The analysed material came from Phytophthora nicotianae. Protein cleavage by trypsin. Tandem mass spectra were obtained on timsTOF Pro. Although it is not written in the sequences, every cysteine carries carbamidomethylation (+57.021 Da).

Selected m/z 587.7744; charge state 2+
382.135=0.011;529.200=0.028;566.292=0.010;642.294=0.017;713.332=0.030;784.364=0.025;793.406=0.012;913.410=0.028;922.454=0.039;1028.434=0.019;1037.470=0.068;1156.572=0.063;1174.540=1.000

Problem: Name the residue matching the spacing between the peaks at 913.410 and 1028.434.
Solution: It works out to 115.024, which fits aspartate (D) (residue mass 115.027).

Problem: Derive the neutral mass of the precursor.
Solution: In daltons, 1173.534, from (m/z − 1.00728) × 2.

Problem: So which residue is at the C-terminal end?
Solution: That is lysine (K).

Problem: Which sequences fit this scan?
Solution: HDEFLAAEDK
Reliability: 99%
Other candidates: n/a

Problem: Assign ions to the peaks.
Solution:
382.135: b3
529.200: b4
642.294: b5
713.332: b6
784.364: b7
793.406: y7
913.410: b8
922.454: y8
1028.434: b9
1037.470: y9
1174.540: parent

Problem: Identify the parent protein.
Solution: Carboxypeptidase (L914_09258, W2NAW5), residues 408 to 417; the same sequence is also encoded elsewhere (other genes: 4).

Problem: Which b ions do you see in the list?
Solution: b3, b4, b5, b6, b7, b8 and b9.

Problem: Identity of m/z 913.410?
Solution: The identity of the m/z 913.410 peak is b8: the first 8 residues (HDEFLAAE), charge 1+.

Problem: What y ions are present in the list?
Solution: y7, y8 and y9.